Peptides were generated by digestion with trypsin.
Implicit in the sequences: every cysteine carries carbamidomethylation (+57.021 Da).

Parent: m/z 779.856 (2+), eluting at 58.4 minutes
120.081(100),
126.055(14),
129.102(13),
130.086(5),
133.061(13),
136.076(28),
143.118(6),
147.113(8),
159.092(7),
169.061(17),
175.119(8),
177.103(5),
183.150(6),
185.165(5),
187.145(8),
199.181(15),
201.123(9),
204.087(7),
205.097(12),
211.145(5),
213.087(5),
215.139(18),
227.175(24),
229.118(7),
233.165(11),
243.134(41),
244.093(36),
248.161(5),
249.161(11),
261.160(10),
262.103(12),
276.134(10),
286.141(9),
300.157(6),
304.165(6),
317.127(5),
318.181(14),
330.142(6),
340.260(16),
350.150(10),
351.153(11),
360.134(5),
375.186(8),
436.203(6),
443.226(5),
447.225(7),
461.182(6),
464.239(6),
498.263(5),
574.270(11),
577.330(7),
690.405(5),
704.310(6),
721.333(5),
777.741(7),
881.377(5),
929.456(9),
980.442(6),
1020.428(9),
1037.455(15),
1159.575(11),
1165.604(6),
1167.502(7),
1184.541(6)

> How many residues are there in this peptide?
14 amino acid residues.

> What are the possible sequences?
ITNNMFCVGFLEGG
Certainty: high, 99%

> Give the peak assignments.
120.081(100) immonium F,
126.055(14) unassigned,
129.102(13) unassigned,
130.086(5) unassigned,
133.061(13) y2,
136.076(28) unassigned,
143.118(6) unassigned,
147.113(8) unassigned,
159.092(7) unassigned,
169.061(17) unassigned,
175.119(8) unassigned,
177.103(5) unassigned,
183.150(6) unassigned,
185.165(5) unassigned,
187.145(8) a2,
199.181(15) unassigned,
201.123(9) unassigned,
204.087(7) unassigned,
205.097(12) unassigned,
211.145(5) unassigned,
213.087(5) unassigned,
215.139(18) b2,
227.175(24) unassigned,
229.118(7) unassigned,
233.165(11) unassigned,
243.134(41) unassigned,
244.093(36) y3-H2O,
248.161(5) unassigned,
249.161(11) unassigned,
261.160(10) unassigned,
262.103(12) y3,
276.134(10) unassigned,
286.141(9) unassigned,
300.157(6) int. LEG,
304.165(6) int. VGF,
317.127(5) int. CVG,
318.181(14) int. GFL,
330.142(6) int. TNN,
340.260(16) unassigned,
350.150(10) unassigned,
351.153(11) unassigned,
360.134(5) int. NNM,
375.186(8) y4,
436.203(6) unassigned,
443.226(5) b4,
447.225(7) int. GFLE,
461.182(6) int. TNNM,
464.239(6) unassigned,
498.263(5) unassigned,
574.270(11) b5,
577.330(7) unassigned,
690.405(5) unassigned,
704.310(6) b6-NH3,
721.333(5) b6,
777.741(7) unassigned,
881.377(5) b7,
929.456(9) unassigned,
980.442(6) b8,
1020.428(9) b9-NH3,
1037.455(15) b9,
1159.575(11) unassigned,
1165.604(6) unassigned,
1167.502(7) b10-NH3,
1184.541(6) b10

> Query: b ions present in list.
b2, b4, b5, b6, b7, b8, b9 and b10.

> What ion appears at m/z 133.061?
The ion at m/z 133.061 is y2, corresponding to the last 2 residues (GG), charge 1+.

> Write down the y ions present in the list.
y2, y3 and y4.

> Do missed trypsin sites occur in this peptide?
No.